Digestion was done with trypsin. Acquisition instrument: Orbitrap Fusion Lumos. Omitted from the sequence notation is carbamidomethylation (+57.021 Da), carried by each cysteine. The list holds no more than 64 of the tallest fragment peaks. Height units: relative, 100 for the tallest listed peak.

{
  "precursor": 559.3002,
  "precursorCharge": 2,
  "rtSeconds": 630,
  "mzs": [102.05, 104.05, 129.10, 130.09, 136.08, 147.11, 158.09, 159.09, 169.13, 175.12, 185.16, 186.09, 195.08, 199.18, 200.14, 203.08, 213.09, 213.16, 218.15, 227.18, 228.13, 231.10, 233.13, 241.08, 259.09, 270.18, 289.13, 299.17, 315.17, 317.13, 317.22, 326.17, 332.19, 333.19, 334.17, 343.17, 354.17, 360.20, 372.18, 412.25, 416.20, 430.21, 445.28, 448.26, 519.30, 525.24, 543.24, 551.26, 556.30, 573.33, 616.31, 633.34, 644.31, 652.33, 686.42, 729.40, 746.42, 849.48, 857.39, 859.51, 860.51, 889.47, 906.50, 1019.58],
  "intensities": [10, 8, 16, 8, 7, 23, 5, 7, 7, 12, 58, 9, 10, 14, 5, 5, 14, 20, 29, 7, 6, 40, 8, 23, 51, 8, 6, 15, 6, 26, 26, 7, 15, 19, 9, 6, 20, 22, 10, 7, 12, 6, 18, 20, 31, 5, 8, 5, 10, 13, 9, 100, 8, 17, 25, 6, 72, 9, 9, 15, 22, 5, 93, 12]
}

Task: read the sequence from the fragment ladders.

The precursor has m/z 559.3002 and charge 2+, which gives a neutral mass of 1116.586 Da.

y series, C-terminal end first, starting from the mass of water plus a proton (19.018):
y1 147.11: +128.09 = K
y2 218.15: +71.04 = A
y3 317.22: +99.07 = V
y4 448.26: +131.04 = M
y5 519.30: +71.04 = A
y6 633.34: +114.04 = N
y7 746.42: +113.08 = L/I
y8 859.51: +113.09 = L/I
Whole peptide (MH+) minus the last y ion: 258.08 = possibly E + E

b series | from N-terminus | start H+ (1.007):
b2 259.09: +258.08 = possibly E + E
b3 372.18: +113.09 = L/I

These singly charged ions give only part of the sequence: [258.08 Da]LLNAMVAK. Read L as L or I.

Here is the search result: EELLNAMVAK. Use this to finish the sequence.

EE weighs 258.085, for the gap of 258.08.
Total: 1116.585 Da calculated, 1116.586 Da from the precursor.

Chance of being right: 99%
Assigned peaks:
* 633.34 = y6
* 746.42 = y7
* 259.09 = b2
* 231.10 = a2
* 519.30 = y5
* 218.15 = y2
* 317.13 = int(NAM)
* 317.22 = y3
* 241.08 = b2-H2O
* 147.11 = y1
* 448.26 = y4
* 354.17 = b3-H2O
* 652.33 = b6-H2O
* 129.10 = y1-H2O
* 299.17 = int(LNA)
* 859.51 = y8
* 199.18 = int(LL-CO)
* 416.20 = int(NAMV)
* 372.18 = b3
* 102.05 = a1
* 186.09 = int(NA)
* 616.31 = y6-NH3
* 130.09 = y1-NH3
* 104.05 = immonium M
* 227.18 = int(LL)
* 412.25 = int(LLNA)
* 729.40 = y7-NH3
* 430.21 = int(LNAM)
* 228.13 = int(LN)
* 200.14 = y2-H2O
* 158.09 = int(NA-CO)
* 203.08 = int(AM)